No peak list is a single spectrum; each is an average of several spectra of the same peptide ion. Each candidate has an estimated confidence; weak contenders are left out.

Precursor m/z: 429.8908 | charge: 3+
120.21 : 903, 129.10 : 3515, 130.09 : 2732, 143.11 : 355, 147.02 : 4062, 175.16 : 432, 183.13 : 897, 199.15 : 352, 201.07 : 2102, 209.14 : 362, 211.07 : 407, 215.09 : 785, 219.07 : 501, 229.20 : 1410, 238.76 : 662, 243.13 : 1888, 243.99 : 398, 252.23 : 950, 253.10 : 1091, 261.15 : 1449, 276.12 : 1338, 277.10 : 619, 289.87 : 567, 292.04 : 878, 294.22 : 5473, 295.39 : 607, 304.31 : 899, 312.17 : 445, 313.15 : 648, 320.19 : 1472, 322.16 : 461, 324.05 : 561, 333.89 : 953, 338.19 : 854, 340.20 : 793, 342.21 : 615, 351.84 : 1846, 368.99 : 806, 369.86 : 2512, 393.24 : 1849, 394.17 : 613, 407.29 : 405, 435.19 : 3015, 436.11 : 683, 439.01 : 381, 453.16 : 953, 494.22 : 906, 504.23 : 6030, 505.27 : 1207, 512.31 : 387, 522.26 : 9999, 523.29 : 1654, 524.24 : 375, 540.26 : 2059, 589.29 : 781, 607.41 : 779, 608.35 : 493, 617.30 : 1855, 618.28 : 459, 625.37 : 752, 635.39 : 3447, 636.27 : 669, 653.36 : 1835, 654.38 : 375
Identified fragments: 147.02 (y1), 294.22 (y2), 393.24 (y3), 522.26 (y4), 635.39 (y5), 201.07 (b2), 338.19 (b3), 453.16 (b4), 540.26 (b5), 653.36 (b6), 129.10 (y1-H2O), 276.12 (y2-H2O), 504.23 (y4-H2O), 183.13 (b2-H2O), 320.19 (b3-H2O), 435.19 (b4-H2O), 120.21 (immonium F), 394.17 (y3 iso1), 436.11 (b4-H2O iso1), 523.29 (y4 iso1), 636.27 (y5 iso1), 654.38 (b6 iso1)
Rank 1: EAHDSLIEVFK
Estimated confidence: very high, 99%
Other contenders: none
PTMs: none | Calculated mass: 1286.6507 Da | Matched intensity: 60% | Cleavages seen: 9 of 10 | Order taken from the database: E1-A2

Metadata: The analysed material came from Zea mays. Fragmentation method: HCD. The fragment scans are low resolution (about ±0.5 m/z).